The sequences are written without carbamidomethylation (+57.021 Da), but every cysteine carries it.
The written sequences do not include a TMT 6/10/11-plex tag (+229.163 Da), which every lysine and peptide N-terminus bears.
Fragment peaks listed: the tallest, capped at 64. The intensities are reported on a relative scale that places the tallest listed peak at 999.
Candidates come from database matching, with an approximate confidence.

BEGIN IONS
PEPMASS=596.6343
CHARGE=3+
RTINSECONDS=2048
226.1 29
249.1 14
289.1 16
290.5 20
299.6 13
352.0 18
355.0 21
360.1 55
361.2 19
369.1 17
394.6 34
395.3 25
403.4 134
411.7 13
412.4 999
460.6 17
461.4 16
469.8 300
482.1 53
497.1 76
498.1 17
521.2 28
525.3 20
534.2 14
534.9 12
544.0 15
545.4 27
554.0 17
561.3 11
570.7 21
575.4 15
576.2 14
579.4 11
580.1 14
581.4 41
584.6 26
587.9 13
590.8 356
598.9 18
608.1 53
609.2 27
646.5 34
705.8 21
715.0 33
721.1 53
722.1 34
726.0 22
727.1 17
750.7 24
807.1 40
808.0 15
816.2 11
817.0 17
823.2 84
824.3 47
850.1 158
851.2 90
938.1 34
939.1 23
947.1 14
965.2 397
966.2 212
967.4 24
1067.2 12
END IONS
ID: SGFSLEDPQTHANR
Conf.: 0.99
Chemical formula: C73[13C]4H119N22[15N]O26
Calculated monoisotopic mass: 1786.8801 Da
Mass error: +0.5 ppm
Bond coverage: 9 of 13
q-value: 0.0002
Organism: Mus musculus
Residues the ladder does not order: S1-F3, Q9-T10, A12-N13
Ion assignments: 360.1 (y3) | 361.2 (y3 13C) | 403.4 (y7-18(2+) or y7-17(2+)) | 412.4 (y7(2+)) | 469.8 (y8(2+)) | 497.1 (y4) | 498.1 (y4 13C) | 521.2 (b3) | 608.1 (b4) | 609.2 (b4 13C) | 715.0 (b11(2+)) | 721.1 (b5) | 726.0 (y6) | 807.1 (b13(2+)) | 823.2 (y7) | 824.3 (y7 13C) | 850.1 (b6) | 851.2 (b6 13C) | 938.1 (y8) | 939.1 (y8 13C) | 965.2 (b7) | 966.2 (b7 13C)

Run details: Derived from Mus musculus. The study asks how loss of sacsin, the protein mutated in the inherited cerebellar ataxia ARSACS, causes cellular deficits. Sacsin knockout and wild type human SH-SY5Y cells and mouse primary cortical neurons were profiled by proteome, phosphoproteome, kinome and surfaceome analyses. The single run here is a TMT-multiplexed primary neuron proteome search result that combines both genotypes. The proteins had been digested by trypsin. Fragmentation type: CID. Fragment tolerance: 0.5 m/z.